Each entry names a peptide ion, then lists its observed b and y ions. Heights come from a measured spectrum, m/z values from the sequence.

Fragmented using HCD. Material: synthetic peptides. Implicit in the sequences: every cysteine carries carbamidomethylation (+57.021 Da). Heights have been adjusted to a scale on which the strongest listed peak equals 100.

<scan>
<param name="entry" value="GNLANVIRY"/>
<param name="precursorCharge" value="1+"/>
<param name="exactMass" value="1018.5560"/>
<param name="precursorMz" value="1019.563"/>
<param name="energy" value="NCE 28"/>
<mass>285.156 338.182 356.193 451.266 470.236 569.304 664.378 838.489</mass>
<relInt>27 39 16 21 15 47 14 100</relInt>
<ann>"b3" "y2" "b4" "y3" "b5" "b6" "y5" "b8"</ann>
</scan>

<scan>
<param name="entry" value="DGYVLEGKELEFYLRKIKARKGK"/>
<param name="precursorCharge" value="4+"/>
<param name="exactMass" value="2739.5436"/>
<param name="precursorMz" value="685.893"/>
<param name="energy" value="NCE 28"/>
<mass>147.113 173.056 336.119 435.187 503.324 548.271 584.033 627.047 647.675 680.949 685.370 688.753 731.767 754.483 769.462 802.485 819.004 856.839 875.546 875.846 906.962 940.067 991.473 1032.626</mass>
<relInt>6 5 31 11 4 5 2 1 4 7 99 25 31 15 100 60 13 12 6 4 4 8 4 6</relInt>
<ann>"y1" "b2" "b3" "b4" "y12^3" "b5" "y14^3" "y15^3" "b16^3" "y11^2" "b17^3" "y17^3" "y18^3" "y12^2" "y19^3" "y20^3" "y13^2" "y21^3" "y14^2" "y22^3" "b15^2" "y15^2" "b9" "y17^2"</ann>
</scan>

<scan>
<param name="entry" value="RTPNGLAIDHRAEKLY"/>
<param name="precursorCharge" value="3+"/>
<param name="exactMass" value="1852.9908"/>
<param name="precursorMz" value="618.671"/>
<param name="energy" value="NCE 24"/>
<mass>182.081 295.165 355.701 423.260 458.754 516.267 526.273 538.286 552.303 572.809 608.328 616.336 623.340 639.357 651.855 710.394 716.376 780.424 798.928 823.478 836.966 916.500 938.505 1031.527</mass>
<relInt>18 15 3 4 100 1 5 3 30 3 5 4 5 5 3 11 12 36 1 3 12 4 42 4</relInt>
<ann>"y1" "y2" "b7^2" "y3" "y7^2" "y8^2" "b5" "b10^2" "y4" "y9^2" "y10^2" "b11^2" "y5" "b6" "b12^2" "b7" "b13^2" "b14^2" "y14^2" "b8" "b15^2" "y7" "b9" "y8"</ann>
</scan>

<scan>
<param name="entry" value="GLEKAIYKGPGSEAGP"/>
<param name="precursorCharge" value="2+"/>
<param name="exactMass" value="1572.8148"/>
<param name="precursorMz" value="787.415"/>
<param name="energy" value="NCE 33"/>
<mass>116.071 171.113 173.092 244.129 300.155 373.172 428.250 499.287 557.816 601.332 612.372 614.278 637.841 665.854 671.299 701.372 702.362 729.883 775.435 799.394 960.551 962.458 1075.542 1114.625 1146.579 1201.658 1274.674 1330.700 1401.737 1403.717 1458.759</mass>
<relInt>52 48 68 15 21 5 23 100 3 3 80 36 31 23 75 44 13 32 42 50 19 75 58 5 69 4 16 10 11 4 8</relInt>
<ann>"y1" "b2" "y2" "y3" "b3" "y4" "b4" "b5" "b11^2" "b12^2" "b6" "y7" "y13^2" "b13^2" "y8" "b14^2" "y14^2" "b15^2" "b7" "y9" "b9" "y10" "y11" "b11" "y12" "b12" "y13" "b13" "b14" "y14" "b15"</ann>
</scan>

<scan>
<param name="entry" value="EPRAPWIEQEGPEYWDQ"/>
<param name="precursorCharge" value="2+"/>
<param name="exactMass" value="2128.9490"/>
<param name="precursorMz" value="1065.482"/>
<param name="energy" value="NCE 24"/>
<mass>147.076 227.103 262.103 383.204 448.183 454.241 611.246 737.373 837.341 841.894 850.457 894.363 934.934 979.500 992.447 1000.961 1023.405 1107.558 1151.464 1236.601 1280.507 1293.622 1393.591 1519.718 1676.723 1682.781</mass>
<relInt>25 17 50 17 100 33 42 42 50 50 92 92 75 50 50 25 33 42 33 83 58 42 17 42 25 58</relInt>
<ann>"y1" "b2" "y2" "b3" "y3" "b4" "y4" "b6" "y6" "b14^2" "b7" "y7" "b15^2" "b8" "b16^2" "y16^2" "y8" "b9" "y9" "b10" "y10" "b11" "y11" "b13" "y13" "b14"</ann>
</scan>

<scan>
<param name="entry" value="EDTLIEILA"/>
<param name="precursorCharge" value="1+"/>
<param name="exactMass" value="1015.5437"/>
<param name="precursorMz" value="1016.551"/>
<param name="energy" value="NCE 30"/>
<mass>203.139 245.077 346.124 459.209 572.293 701.335 814.419</mass>
<relInt>8 9 88 100 74 100 23</relInt>
<ann>"y2" "b2" "b3" "b4" "b5" "b6" "b7"</ann>
</scan>